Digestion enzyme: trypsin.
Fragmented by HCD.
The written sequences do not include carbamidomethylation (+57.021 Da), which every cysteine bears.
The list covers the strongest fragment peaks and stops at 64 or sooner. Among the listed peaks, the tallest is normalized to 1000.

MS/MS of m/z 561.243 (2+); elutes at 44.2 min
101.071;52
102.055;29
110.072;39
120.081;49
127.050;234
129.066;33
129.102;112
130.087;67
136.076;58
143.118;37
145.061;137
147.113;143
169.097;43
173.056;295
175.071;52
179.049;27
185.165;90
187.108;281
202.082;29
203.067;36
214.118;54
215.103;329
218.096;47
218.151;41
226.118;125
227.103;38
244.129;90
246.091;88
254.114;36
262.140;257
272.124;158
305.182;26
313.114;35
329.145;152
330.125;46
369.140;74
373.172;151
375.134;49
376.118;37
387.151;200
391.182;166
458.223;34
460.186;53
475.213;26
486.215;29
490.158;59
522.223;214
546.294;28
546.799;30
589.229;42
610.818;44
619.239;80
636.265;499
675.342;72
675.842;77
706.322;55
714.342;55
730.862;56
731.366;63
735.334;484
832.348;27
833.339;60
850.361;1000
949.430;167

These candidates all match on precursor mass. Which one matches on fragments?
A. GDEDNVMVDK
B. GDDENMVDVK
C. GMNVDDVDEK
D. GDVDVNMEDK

Selected: D, GDVDVNMEDK. Matched b and y ions by option: 5 for A, 4 for B, 2 for C and 13 for D.

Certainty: 0.99
Annotated peaks:
mz,ion
850.361,y7
636.265,y5
735.334,y6
215.103,DV internal
173.056,b2
187.108,DV-28 internal
262.140,y2
522.223,y4
387.151,b4
949.430,y8
391.182,y3
272.124,b3
329.145,DVN internal
373.172,y3-18
147.113,y1
145.061,a2
129.102,y1-18
244.129,a3
246.091,NM internal
619.239,y5-17
369.140,b4-18
130.087,y1-17
833.339,y7-17
490.158,NMED internal
214.118,VN internal
460.186,DVNM internal
375.134,NME internal
218.096,NM-28 internal
376.118,MED internal
254.114,b3-18
458.223,a5
102.055,imm E
486.215,b5
832.348,y7-18
475.213,y8(2+)